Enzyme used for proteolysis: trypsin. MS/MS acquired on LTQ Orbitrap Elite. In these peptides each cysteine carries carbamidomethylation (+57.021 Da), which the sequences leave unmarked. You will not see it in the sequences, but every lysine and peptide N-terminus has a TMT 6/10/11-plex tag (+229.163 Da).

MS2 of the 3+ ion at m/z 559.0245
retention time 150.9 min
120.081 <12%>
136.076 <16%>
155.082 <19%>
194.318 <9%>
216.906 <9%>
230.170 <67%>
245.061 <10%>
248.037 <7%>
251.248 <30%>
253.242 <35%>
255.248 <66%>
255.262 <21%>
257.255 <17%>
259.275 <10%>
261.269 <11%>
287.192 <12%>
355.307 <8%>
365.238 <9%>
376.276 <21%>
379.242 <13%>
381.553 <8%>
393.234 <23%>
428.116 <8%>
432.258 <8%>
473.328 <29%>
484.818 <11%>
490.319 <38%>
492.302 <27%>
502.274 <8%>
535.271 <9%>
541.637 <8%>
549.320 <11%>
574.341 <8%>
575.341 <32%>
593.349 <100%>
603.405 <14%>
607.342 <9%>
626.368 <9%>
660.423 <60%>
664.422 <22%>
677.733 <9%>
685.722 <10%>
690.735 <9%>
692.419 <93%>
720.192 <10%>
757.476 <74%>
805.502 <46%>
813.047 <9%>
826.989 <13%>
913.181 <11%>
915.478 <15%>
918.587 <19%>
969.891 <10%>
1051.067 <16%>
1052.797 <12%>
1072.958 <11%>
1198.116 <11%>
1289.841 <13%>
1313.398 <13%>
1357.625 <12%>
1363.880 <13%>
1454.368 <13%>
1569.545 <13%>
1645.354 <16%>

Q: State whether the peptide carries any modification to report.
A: No, there is none to report.

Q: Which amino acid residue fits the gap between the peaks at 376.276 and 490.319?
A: The gap equals 114.043 and corresponds to asparagine (N), which has a residue mass of 114.043.

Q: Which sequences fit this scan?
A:
1. YVTVILPGLNK (prob. 99%)

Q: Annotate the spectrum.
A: Imm-Y at 136.076, internal PG at 155.082, intact tag at 230.170, a1 at 365.238, y1 at 376.276, y5^2 at 379.242, b1 at 393.234, y2 at 490.319, b2 at 492.302, b3-H2O at 575.341, b3 at 593.349, y3 at 603.405, y4 at 660.423, a4 at 664.422, b4 at 692.419, y5 at 757.476, b5 at 805.502, b6 at 918.587

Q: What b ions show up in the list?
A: b1, b2, b3, b4, b5 and b6.

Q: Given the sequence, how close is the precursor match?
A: We calculate m/z 559.0235, so the error is +1.8 ppm.